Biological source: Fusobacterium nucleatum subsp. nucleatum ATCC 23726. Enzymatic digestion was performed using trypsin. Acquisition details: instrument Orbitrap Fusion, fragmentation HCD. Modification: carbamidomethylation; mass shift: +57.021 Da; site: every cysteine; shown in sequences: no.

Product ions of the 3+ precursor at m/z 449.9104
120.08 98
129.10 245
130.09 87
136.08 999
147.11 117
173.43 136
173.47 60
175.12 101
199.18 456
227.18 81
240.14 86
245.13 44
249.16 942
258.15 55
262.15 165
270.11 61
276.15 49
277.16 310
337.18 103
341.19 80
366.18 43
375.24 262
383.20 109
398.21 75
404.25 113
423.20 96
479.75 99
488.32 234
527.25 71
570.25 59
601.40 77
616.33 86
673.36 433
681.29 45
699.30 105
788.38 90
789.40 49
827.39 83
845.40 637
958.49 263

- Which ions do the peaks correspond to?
  129.10  y1-H2O
130.09  y1-NH3
136.08  Y immonium
147.11  y1
199.18  internal II-CO
227.18  internal II
249.16  a2
258.15  y2-H2O
270.11  internal DGP
276.15  y2
277.16  b2
337.18  y6++
341.19  internal PDK
398.21  internal GPDK
404.25  y3
423.20  y8++
479.75  y9++
616.33  y5
673.36  y6
788.38  y7
827.39  y8-H2O
845.40  y8
958.49  y9

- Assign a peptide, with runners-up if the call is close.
  1) LYIIGDGPDKEK (confidence 0.99)

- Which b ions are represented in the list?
  b2.